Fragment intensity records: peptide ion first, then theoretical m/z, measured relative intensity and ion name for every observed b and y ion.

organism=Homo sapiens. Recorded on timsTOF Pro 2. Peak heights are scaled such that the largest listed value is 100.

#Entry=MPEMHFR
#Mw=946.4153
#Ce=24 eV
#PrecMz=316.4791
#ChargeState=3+
# mass/charge;Intensity;assignment
295.647;37.62;y4²⁺
322.187;30.52;y2
358.143;20.79;b3
459.246;25.00;y3
590.287;79.49;y4
719.329;100.00;y5

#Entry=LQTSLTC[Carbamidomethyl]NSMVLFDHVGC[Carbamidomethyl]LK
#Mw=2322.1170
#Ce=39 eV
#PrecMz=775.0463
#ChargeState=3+
# mass/charge;Intensity;assignment
242.150;61.43;b2
343.198;50.78;b3
420.228;15.11;y3
477.249;41.48;y4
488.239;43.09;y8²⁺
543.314;60.45;b5
544.781;35.06;y9²⁺
576.317;46.95;y5
594.316;42.77;y10²⁺
659.836;47.58;y11²⁺
703.352;47.90;y12²⁺
713.376;22.51;y6
760.373;20.90;y13²⁺
804.392;14.15;b7
828.403;52.10;y7
840.389;20.90;y14²⁺
874.411;32.47;b15²⁺
890.913;44.70;y15²⁺
923.945;19.29;b16²⁺
947.455;38.57;y16²⁺
975.472;46.31;y8
990.971;51.46;y17²⁺
1032.471;21.86;b18²⁺
1041.495;100.00;y18²⁺
1088.556;27.66;y9
1089.013;31.20;b19²⁺
1105.524;28.30;y19²⁺
1136.507;18.32;b10
1187.624;36.01;y10
1318.665;12.22;y11
1405.697;19.29;y12
1519.740;19.93;y13
1679.770;12.54;y14

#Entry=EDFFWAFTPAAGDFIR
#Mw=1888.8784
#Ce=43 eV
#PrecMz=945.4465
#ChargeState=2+
# mass/charge;Intensity;assignment
392.145;4.41;b3
435.271;25.98;y3
539.214;29.91;b4
550.298;31.86;y4
607.320;43.63;y5
678.357;39.21;y6
725.293;36.77;b5
749.394;39.21;y7
796.330;49.02;b6
846.447;87.26;y8
943.398;100.00;b7
947.495;93.12;y9
1044.446;33.33;b8
1094.563;60.30;y10
1165.600;30.88;y11
1212.536;22.55;b10
1351.679;39.70;y12

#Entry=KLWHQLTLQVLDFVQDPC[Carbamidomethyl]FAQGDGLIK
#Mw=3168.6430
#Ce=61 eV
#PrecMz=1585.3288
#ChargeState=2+
# mass/charge;Intensity;assignment
430.302;100.00;y4
602.351;54.30;y6
730.409;34.28;y7
1205.598;14.28;y11
1448.684;48.56;y13

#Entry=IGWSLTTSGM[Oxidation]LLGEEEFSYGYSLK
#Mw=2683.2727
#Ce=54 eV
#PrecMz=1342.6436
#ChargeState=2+
# mass/charge;Intensity;assignment
347.229;100.00;y3
557.308;36.23;b5
567.314;31.54;y5
817.409;22.14;y7
846.436;64.45;b8
1591.767;46.97;b15

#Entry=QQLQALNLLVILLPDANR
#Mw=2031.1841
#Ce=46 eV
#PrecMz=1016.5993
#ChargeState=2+
# mass/charge;Intensity;assignment
360.199;27.66;y3
370.208;3.14;b3
475.226;25.46;y4
498.267;6.29;b4
569.304;21.07;b5
572.279;100.00;y5
682.388;46.53;b6
685.363;27.37;y6
796.431;16.66;b7
798.447;40.26;y7
909.515;20.13;b8
911.531;22.96;y8
1010.599;21.39;y9
1022.599;11.95;b9
1121.668;16.04;b10
1123.683;11.32;y10
1234.752;32.71;b11
1347.836;24.52;b12
1350.810;3.46;y12

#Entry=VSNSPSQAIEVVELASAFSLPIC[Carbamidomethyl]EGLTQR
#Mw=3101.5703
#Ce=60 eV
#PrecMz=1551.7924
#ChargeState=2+
# mass/charge;Intensity;assignment
404.225;74.27;y3
863.404;48.51;y7
884.447;79.20;b9
1073.541;21.78;y9
1112.558;100.00;b11
1578.794;86.13;y14

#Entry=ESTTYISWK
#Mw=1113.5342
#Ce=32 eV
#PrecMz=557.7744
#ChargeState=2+
# mass/charge;Intensity;assignment
333.192;66.65;y2
420.224;53.08;y3
533.308;98.78;y4
696.372;86.43;y5
797.419;41.97;y6
898.467;100.00;y7

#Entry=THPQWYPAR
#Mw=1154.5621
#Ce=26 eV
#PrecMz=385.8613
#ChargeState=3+
# mass/charge;Intensity;assignment
239.114;61.28;b2
246.156;69.34;y2
336.167;33.86;b3
343.209;82.28;y3
407.188;100.00;b6²⁺
464.225;89.50;b4
506.272;75.83;y4
650.305;62.89;b5
692.352;55.66;y5